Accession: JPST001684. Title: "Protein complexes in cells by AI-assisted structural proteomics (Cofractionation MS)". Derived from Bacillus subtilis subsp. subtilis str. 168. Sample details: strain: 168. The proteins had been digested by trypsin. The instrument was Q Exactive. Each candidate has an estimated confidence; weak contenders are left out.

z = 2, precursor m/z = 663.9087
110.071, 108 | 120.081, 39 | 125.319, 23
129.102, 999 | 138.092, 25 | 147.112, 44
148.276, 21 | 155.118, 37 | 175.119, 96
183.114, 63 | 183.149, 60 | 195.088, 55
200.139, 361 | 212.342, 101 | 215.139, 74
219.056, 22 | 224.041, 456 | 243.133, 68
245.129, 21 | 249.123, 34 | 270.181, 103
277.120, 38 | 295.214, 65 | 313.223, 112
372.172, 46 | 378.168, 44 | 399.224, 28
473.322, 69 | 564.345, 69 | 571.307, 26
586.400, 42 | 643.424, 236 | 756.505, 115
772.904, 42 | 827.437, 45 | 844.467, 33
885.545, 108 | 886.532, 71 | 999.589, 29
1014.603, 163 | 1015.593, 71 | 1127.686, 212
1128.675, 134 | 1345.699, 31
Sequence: AKLEELGLGLRK (99%)
PTMs: none
Explained intensity: 58%
Observed mass: 1325.803 Da
Stretches of unproven order: A1-K2, G9-R11
Explained peaks:
129.102 y_1-H2O
147.112 y_1
183.114 b_2-NH3
200.139 b_2
295.214 b_3-H2O
313.223 b_3
473.322 y_4
564.345 y_10++
571.307 b_5
586.400 y_5
643.424 y_6
756.505 y_7
885.545 y_8
1014.603 y_9
1127.686 y_10